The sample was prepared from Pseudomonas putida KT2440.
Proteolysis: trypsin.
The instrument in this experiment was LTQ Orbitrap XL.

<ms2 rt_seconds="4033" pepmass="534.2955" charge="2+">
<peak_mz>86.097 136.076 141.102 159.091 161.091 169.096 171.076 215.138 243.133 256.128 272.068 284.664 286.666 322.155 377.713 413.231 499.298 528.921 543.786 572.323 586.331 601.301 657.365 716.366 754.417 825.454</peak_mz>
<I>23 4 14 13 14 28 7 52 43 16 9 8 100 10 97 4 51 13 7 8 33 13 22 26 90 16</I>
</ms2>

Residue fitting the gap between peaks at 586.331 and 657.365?
Observed 71.034, residue mass 71.037, matched to alanine (A).

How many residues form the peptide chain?
11 residues in total.

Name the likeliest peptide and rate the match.
ELAPASPVAGR - firm

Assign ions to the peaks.
499.30 y5+ | 586.33 y6+ | 657.37 y7+ | 754.42 y8+ | 377.71 y8++ | 825.45 y9+ | 413.23 y9++ | 243.13 b2+ | 284.66 y6-H2O++ | 215.14 a2+ | 141.10 internal-AP-CO | 169.10 internal-AP | 256.13 internal-PAS | 86.10 imm(L/I)

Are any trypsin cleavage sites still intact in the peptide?
Zero missed sites.

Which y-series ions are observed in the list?
y5, y6, y7, y8 and y9.